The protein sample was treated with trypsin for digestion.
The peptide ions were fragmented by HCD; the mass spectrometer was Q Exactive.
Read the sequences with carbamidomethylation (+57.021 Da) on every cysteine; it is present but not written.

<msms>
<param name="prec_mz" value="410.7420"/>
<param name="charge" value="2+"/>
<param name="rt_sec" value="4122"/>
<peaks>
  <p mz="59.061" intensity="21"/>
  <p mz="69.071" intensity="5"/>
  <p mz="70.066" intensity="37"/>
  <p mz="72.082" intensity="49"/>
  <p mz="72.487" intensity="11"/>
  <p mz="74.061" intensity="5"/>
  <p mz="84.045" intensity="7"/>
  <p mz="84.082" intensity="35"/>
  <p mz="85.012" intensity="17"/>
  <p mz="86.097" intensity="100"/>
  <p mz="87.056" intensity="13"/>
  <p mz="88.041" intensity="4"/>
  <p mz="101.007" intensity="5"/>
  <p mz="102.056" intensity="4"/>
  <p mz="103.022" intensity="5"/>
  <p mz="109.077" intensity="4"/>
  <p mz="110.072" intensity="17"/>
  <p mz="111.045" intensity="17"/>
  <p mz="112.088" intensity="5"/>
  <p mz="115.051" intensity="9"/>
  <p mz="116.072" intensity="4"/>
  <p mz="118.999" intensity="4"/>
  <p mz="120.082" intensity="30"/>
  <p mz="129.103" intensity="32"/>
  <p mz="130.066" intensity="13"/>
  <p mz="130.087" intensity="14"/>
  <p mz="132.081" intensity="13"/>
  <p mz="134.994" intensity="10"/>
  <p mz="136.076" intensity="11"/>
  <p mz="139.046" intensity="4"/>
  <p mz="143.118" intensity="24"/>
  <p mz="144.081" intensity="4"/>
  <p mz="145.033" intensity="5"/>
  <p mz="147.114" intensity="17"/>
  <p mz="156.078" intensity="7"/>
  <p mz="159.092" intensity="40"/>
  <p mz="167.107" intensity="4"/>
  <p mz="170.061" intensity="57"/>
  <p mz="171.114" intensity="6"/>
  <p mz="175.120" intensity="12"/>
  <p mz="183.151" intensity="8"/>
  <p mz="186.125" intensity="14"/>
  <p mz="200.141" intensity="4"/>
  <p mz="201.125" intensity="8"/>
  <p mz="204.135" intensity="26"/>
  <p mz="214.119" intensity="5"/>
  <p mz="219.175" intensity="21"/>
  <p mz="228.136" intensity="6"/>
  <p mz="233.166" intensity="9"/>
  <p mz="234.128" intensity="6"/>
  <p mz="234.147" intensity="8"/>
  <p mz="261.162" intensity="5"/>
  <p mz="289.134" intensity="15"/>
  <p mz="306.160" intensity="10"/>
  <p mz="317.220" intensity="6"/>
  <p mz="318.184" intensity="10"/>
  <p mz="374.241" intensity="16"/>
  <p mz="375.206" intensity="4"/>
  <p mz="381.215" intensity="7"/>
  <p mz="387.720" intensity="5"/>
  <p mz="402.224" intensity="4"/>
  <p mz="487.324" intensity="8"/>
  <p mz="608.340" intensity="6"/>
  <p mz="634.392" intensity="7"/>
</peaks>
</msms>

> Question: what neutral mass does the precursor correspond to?
The m/z less the proton mass (1.00728), all multiplied by 2, is 819.469 Da.

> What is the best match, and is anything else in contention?
WFIGIGK
Match confidence: 0.95

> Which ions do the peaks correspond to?
86.097 [imm(L/I)], 159.092 [imm(W)], 84.082 [imm(K-17)], 129.103 [y1-18], 120.082 [imm(F)], 204.135 [y2], 147.114 [y1], 374.241 [y4], 130.087 [y1-17], 186.125 [y2-18], 318.184 [internal FIG], 306.160 [a2], 487.324 [y5], 634.392 [y6], 317.220 [y3], 228.136 [internal GIG], 402.224 [precursor-17(2+)]